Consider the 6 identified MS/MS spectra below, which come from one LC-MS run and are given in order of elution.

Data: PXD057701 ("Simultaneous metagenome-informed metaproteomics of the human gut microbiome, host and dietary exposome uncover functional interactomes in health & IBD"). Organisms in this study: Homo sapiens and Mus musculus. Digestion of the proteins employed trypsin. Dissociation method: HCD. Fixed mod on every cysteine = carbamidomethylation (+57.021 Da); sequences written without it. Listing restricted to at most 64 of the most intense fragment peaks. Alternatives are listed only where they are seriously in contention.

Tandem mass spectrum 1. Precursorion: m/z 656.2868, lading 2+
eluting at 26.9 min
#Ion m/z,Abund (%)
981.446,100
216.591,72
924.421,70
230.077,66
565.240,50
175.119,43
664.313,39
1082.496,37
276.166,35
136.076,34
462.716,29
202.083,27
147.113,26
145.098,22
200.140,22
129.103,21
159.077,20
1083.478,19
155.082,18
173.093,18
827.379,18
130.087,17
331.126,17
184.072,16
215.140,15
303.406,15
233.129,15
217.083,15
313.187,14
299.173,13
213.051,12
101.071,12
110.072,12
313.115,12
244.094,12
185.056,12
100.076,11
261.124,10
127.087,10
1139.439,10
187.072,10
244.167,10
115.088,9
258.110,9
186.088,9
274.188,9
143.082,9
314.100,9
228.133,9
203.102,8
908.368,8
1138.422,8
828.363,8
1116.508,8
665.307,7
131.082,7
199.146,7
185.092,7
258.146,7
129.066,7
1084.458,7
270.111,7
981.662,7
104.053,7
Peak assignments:
127.087: internal GP-28
131.082: internal TG-28
136.076: imm(Y)
155.082: internal GP
159.077: internal TG
175.119: y1
202.083: a2
213.051: b2-17
217.083: internal DT
230.077: b2
233.129: internal PY-28
261.124: internal PY
276.166: y2
313.115: b3-18
314.100: b3-17
331.126: b3
462.716: y7^2+
565.240: y4
664.313: y5
827.379: y6
924.421: y7
981.446: y8
1082.496: y9
Ranked matches:
- NDTGPYVCETR - near certain, 99%
Matched intensity: 56% | Bond coverage: 8 of 10 | Measured neutral mass: 1310.559 Da | Stretches of unproven order: N1-D2, C8-E9

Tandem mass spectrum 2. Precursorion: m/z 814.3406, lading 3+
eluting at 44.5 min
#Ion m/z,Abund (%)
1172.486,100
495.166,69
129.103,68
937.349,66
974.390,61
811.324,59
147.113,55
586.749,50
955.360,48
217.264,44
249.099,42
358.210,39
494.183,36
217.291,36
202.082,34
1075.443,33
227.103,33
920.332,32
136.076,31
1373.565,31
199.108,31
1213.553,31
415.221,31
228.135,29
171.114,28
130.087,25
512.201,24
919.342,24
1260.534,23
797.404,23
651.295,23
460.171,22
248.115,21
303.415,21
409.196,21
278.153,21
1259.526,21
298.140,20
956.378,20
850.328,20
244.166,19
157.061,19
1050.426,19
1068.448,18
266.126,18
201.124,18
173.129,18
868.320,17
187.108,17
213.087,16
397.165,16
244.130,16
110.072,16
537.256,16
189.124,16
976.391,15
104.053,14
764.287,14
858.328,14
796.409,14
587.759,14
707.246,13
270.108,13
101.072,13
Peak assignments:
101.072: a1
104.053: imm(M)
110.072: imm(H)
129.103: y1-18
130.087: y1-17
136.076: imm(Y)
147.113: y1
171.114: internal PT-28
173.129: internal SI-28
199.108: internal PT
201.124: internal SI
202.082: internal NS
213.087: internal DP
228.135: internal IN
248.115: b2-18
249.099: b2-17
266.126: b2
270.108: internal PDG
278.153: y2
397.165: b3
409.196: y3
494.183: b4-18
495.166: b4-17
512.201: b4
537.256: y4
586.749: y9^2+
651.295: y5
707.246: b6-17
811.324: y6
850.328: b8-18
868.320: b8
937.349: b9-18
955.360: b9
974.390: y7
1050.426: b10-18
1068.448: b10
1075.443: y8
1172.486: y9
1259.526: y10
1260.534: y10 isotope
1373.565: y11
Ranked matches:
- QHMDPDGSSINSPTYCNQMMK - near certain, 99%
Matched intensity: 71% | Bond coverage: 16 of 20 | Measured neutral mass: 2440.000 Da | Stretches of unproven order: Q1-H2, P5-S8

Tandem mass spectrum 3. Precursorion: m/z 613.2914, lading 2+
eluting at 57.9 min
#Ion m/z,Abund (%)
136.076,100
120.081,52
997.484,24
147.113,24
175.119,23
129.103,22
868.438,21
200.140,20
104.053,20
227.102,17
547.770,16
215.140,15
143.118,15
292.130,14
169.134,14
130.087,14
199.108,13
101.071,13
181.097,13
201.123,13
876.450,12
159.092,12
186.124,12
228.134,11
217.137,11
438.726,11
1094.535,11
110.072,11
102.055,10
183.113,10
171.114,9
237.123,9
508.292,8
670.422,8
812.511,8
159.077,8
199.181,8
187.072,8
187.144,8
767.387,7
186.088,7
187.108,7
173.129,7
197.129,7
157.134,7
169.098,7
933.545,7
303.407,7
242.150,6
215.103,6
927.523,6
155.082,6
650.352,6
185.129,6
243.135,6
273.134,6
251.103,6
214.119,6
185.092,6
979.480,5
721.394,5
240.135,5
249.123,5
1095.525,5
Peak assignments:
102.055: imm(E)
104.053: imm(M)
120.081: imm(F)
175.119: y1
508.292: y4
547.770: y9^2+
767.387: y6
868.438: y7
979.480: y8-18
997.484: y8
1094.535: y9
Ranked matches:
- MPETCVSVFR - near certain, 99%
Matched intensity: 25% | Bond coverage: 6 of 9 | Organism: Mus musculus | Measured neutral mass: 1224.568 Da | Stretches of unproven order: C5-V6, S7-F9

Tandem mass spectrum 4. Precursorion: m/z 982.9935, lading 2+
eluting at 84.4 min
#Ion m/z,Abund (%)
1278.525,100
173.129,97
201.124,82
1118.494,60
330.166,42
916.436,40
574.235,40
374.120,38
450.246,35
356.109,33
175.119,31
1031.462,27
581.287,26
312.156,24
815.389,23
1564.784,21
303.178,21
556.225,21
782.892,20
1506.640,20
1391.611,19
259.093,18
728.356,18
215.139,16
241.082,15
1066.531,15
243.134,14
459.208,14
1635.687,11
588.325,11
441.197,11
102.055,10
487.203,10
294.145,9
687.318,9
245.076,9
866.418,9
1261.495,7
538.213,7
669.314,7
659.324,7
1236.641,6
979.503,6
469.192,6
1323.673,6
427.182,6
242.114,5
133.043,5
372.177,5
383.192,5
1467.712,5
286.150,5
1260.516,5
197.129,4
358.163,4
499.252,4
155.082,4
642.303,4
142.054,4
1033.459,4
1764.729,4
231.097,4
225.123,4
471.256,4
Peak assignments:
102.055: a1
175.119: y1
215.139: a2
225.123: b2-18
242.114: internal PGS
243.134: b2
312.156: b3-18
330.166: b3
383.192: b4-18
499.252: internal PGSSGL
588.325: y4
642.303: b7
782.892: y14^2+
866.418: y6
979.503: y7
1066.531: y8
1236.641: y10
1323.673: y11
1467.712: y13
1564.784: y14
Ranked matches:
- EISAPGSSGLSIYDNWIR - near certain, 99%
Matched intensity: 22% | Bond coverage: 11 of 17 | Organism: Mus musculus | Measured neutral mass: 1963.972 Da | Stretches of unproven order: E1-I2, G6-S7, G9-L10, Y13-D14, N15-I17
Likely also present: SLEEDICSDTSFMFQR (2+, m/z 982.93): b2 201.124, y2 303.178, y3 450.246, b4 459.208, b5 574.235, y4 581.287, b6 687.318, y5 728.356, y6 815.389, y7 916.436, y8 1031.462, y9 1118.494, y10 1278.525, y11 1391.611, y12 1506.640, y13 1635.687, y14 1764.729

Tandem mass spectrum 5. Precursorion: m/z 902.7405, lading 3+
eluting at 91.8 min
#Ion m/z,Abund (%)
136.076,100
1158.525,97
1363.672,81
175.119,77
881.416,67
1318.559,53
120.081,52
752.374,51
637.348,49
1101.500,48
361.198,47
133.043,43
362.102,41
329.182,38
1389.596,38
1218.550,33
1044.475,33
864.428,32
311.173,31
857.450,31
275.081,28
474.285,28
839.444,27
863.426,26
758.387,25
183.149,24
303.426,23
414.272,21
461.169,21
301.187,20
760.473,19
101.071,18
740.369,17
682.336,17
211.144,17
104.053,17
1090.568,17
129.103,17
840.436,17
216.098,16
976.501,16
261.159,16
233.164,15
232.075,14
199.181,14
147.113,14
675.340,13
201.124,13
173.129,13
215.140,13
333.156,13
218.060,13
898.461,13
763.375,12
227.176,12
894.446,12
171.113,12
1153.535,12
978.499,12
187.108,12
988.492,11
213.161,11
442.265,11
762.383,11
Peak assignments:
101.071: imm(Q)
104.053: imm(M)
120.081: imm(F)
133.043: imm(C(cam))
136.076: imm(Y)
171.113: internal VA
175.119: y1
183.149: internal PI-28
211.144: internal PI
213.161: internal IV
216.098: internal GTG
218.060: internal CG
232.075: internal AC
275.081: internal CGG
333.156: b3
361.198: y2
362.102: internal MDD
461.169: internal VMDD
474.285: y3
637.348: y4
740.369: b8-18
752.374: y5
758.387: b8
839.444: b9-18
840.436: b9-17
857.450: b9
881.416: y6
988.492: b10
1044.475: y7
1101.500: y8
1158.525: y9
1218.550: b12
1318.559: y10
1389.596: y11
Ranked matches:
- FGQGTGPIVMDDVACGGYEDYLWR - near certain, 99%
Matched intensity: 67% | Bond coverage: 16 of 23 | Organism: Mus musculus | Measured neutral mass: 2705.200 Da | Stretches of unproven order: F1-Q3, G4-I8

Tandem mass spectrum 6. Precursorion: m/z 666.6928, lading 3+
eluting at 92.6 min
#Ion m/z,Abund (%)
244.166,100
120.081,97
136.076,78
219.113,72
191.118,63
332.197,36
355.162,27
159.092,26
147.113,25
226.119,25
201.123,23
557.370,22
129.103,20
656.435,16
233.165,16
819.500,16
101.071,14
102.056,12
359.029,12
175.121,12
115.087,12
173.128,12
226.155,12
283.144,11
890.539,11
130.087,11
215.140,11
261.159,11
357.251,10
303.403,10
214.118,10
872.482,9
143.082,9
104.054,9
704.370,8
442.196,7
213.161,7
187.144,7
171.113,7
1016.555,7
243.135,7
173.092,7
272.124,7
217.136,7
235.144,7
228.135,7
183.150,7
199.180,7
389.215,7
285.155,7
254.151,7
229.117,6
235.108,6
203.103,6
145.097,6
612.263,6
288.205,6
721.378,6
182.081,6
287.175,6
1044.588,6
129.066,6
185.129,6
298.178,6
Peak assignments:
101.071: imm(Q)
102.056: imm(E)
120.081: imm(F)
129.103: y1-18
130.087: y1-17
136.076: imm(Y)
145.097: internal TA-28
147.113: y1
173.092: internal TA
173.128: internal SL-28
191.118: a2
201.123: internal SL
219.113: b2
226.119: internal PQ
226.155: y2-18
233.165: internal FI-28
235.108: internal AY
244.166: y2
261.159: internal FI
332.197: b3
355.162: internal PQE
357.251: y3
442.196: internal PQES
557.370: y5
656.435: y6
819.500: y7
890.539: y8
Ranked matches:
- AFIFPQESSTAYVSLIPK - near certain, 99%
Matched intensity: 71% | Bond coverage: 9 of 17 | Measured neutral mass: 1997.057 Da | Stretches of unproven order: A1-F2, F4-T10, S14-L15